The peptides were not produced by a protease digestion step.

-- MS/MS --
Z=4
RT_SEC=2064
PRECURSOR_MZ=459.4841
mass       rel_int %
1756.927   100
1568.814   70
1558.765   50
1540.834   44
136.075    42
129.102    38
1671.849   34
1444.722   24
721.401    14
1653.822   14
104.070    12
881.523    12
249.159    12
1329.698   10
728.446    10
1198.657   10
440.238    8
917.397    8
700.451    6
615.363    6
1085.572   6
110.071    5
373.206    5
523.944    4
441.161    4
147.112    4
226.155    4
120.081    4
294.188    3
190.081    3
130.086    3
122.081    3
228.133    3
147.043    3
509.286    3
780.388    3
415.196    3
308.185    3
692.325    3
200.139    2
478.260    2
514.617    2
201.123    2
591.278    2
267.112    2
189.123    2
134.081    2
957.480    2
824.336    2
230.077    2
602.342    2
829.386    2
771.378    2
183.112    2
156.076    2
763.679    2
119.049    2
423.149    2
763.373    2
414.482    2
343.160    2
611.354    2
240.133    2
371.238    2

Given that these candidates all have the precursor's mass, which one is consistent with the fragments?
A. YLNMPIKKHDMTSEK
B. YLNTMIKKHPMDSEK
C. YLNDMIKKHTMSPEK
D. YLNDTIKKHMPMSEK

It's C: YLNDMIKKHTMSPEK. The b and y ion matches total 5 for A, 5 for B, 14 for C and 7 for D.

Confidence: 99%
Fragment ions:
Imm-H: 110.071
y1-18: 129.102
y1-17: 130.086
Imm-Y: 136.075
y1: 147.112
a2: 249.159
internal LND: 343.160
y3: 373.206
y7(2+): 415.196
y5: 591.278
y6: 692.325
b13-18(2+): 771.378
b13(2+): 780.388
y7: 829.386
y8: 957.480
y9: 1085.572
y10: 1198.657
y11: 1329.698
y12: 1444.722
y13: 1558.765
y14: 1671.849